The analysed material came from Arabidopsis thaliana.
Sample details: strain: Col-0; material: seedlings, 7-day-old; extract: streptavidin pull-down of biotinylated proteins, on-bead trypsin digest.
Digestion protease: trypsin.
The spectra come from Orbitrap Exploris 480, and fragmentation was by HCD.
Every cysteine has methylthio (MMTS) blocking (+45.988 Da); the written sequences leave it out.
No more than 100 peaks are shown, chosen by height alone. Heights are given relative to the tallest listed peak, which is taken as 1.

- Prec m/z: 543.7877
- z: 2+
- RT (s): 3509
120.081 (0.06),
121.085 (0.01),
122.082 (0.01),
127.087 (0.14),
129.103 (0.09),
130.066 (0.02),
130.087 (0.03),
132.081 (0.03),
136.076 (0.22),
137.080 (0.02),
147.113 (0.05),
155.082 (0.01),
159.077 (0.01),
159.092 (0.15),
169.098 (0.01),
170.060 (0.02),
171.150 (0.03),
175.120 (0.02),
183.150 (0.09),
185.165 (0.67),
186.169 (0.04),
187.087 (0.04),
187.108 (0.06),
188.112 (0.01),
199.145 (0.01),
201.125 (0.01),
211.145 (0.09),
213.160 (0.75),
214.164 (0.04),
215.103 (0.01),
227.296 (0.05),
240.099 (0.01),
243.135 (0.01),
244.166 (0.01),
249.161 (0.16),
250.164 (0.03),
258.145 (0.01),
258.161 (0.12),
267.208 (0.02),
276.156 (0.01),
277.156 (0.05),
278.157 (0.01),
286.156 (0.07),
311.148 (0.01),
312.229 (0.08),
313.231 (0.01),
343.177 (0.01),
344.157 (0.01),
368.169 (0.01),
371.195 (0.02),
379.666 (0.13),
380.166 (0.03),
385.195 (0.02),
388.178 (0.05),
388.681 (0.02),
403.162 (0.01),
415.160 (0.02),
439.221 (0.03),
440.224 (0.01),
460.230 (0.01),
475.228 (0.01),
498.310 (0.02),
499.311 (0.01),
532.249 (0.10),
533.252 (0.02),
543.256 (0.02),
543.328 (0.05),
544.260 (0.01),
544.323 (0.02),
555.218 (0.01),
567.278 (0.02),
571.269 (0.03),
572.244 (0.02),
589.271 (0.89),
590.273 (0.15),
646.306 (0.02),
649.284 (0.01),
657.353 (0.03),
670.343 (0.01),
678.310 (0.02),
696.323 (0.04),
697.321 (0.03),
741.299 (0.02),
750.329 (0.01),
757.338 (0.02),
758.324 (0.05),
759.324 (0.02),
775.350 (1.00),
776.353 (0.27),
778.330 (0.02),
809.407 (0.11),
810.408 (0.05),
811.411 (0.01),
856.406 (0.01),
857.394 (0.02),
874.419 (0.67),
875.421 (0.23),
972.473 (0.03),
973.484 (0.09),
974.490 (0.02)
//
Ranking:
#1 LVVWGGNRGE (near certain)
Chemical formula: C48H75N15O14; Calculated monoisotopic mass: 1085.5618 Da; Bond coverage: 6 of 9; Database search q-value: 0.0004; Observed mass: 1085.561 Da; Peptide ends: one end was not made by the enzyme
Fragment matches: 159.092: W immonium; 171.150: internal VV-CO; 185.165: a2; 186.169: a2 13C; 199.145: internal VV; 213.160: b2; 214.164: b2 13C; 258.161: internal VW-CO; 286.156: internal VW; 312.229: b3; 313.231: b3 13C; 343.177: y3-H2O; 344.157: y3-NH3; 379.666: y7-NH3++; 380.166: y7-NH3++ 13C; 385.195: internal GGNR; 388.178: y7++; 388.681: y7++ 13C; 475.228: y4; 498.310: b4; 499.311: b4 13C; 532.249: y5; 533.252: y5 13C; 572.244: y6-NH3; 589.271: y6; 590.273: y6 13C; 757.338: y7-H2O; 758.324: y7-NH3; 759.324: y7-NH3 13C; 775.350: y7; 776.353: y7 13C; 856.406: y8-H2O; 857.394: y8-NH3; 874.419: y8; 875.421: y8 13C; 973.484: y9; 974.490: y9 13C